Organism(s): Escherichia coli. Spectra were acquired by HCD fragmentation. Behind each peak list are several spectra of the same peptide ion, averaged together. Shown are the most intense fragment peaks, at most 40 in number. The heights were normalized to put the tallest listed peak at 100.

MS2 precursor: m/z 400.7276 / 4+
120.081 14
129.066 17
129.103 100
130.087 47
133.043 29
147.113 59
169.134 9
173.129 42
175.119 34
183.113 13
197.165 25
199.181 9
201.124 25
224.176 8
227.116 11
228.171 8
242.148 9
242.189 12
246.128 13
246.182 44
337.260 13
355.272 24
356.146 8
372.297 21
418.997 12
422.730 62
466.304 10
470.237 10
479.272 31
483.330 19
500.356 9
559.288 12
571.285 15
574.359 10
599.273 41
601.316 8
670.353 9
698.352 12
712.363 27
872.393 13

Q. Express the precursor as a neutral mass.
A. From (m/z − 1.00728) × 4 we get 1598.881 Da.

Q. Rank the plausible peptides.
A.
* KLLQC[Carbamidomethyl]LSRPEEVK, confident, 99%

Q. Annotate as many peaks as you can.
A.
- 147.113: y1
- 246.182: y2
- 601.316: y5
- 422.730: y7(2+)
- 479.272: y8(2+)
- 559.288: y9(2+)
- 242.189: b2
- 355.272: b3
- 483.330: b4
- 129.103: y1-H2O
- 130.087: y1-NH3
- 228.171: y2-H2O
- 224.176: b2-H2O
- 337.260: b3-H2O
- 169.134: b3-H2O(2+)
- 466.304: b4-NH3
- 173.129: internal LS-CO
- 183.113: internal LS-H2O
- 201.124: internal LS
- 242.148: internal LQ
- 356.146: internal PEE
- 470.237: internal SRPE
- 133.043: imm C(cam)

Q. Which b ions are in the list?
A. b2, b3 and b4.

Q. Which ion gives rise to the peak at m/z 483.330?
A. At m/z 483.330: b4, corresponding to the first 4 residues (KLLQ), charge 1+.

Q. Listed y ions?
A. y1, y2, y5, y7, y8 and y9.